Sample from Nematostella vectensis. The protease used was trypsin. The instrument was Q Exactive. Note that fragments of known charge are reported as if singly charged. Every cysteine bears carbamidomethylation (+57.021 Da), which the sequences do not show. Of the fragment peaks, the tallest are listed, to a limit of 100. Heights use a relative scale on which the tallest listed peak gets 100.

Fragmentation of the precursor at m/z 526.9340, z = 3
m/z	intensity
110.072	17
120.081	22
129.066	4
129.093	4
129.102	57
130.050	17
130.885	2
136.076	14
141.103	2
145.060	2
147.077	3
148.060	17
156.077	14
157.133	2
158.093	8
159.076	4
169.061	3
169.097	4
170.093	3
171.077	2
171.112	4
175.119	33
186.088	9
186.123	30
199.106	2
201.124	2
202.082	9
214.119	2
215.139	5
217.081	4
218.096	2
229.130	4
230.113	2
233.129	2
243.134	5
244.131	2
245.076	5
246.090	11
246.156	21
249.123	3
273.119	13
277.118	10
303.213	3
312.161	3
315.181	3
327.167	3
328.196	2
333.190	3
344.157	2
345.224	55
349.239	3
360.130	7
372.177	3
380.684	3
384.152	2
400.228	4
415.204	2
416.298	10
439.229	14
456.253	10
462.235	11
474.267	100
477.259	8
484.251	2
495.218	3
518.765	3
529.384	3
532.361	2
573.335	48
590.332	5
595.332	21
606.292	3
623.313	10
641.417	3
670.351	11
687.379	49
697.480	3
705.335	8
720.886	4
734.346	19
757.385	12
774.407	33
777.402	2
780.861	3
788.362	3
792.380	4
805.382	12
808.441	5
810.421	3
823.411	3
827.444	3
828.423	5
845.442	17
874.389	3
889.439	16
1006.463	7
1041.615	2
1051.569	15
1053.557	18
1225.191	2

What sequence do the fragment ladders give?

The precursor ion at m/z 526.9340 carries charge 3+, so its neutral mass is 1577.780 Da.

y ions: C-terminus first, starting mass water plus a proton (19.018):
y1 175.119: +156.101 = R
y2 246.156: +71.037 = A
y3 345.224: +99.068 = V
y4 474.267: +129.043 = E
y5 573.335: +99.068 = V
y6 687.379: +114.044 = N
y7 774.407: +87.028 = S
y8 845.442: +71.035 = A
Interval from the last y ion to the full peptide (MH+): 733.35 = an open gap

For the b series, read from the N-terminus and start from a proton (1.007):
b2 186.123: +185.116 = possibly G + K
b3 333.190: +147.067 = F
b4 462.235: +129.045 = E
b6 606.292: +144.057 = possibly G + S
b7 734.346: +128.054 = Q
b8 805.382: +71.036 = A
b10 1006.463: +201.081 = possibly N + S

Sequence with mass gaps: <gap 185.116>FE<gap 144.057>QASNVEVAR.

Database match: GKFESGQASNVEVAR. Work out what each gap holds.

Gap 185.116 -> GK (185.116)
Gap 144.057 -> SG (144.053)
The peptide's calculated mass is 1577.780 Da.

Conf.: high
Annotated peaks:
120.081  Imm-F
145.060  internal-SG
158.093  y1-NH3
159.076  internal-AS
169.097  b2-NH3
171.112  internal-VA
175.119  y1
186.088  internal-GQ
186.123  b2
202.082  internal-SN
214.119  internal-NV
217.081  internal-ES
229.130  y2-NH3
246.156  y2
249.123  internal-FE-CO
273.119  internal-SGQ
277.118  internal-FE
315.181  b3-H2O
328.196  y3-NH3
333.190  b3
344.157  internal-SGQA
345.224  y3
456.253  y4-H2O
462.235  b4
474.267  y4
495.218  b10-NH3^2+
573.335  y5
606.292  b6
670.351  y6-NH3
687.379  y6
734.346  b7
757.385  y7-NH3
774.407  y7
788.362  b8-NH3
805.382  b8
827.444  y8-H2O
828.423  y8-NH3
845.442  y8
1006.463  b10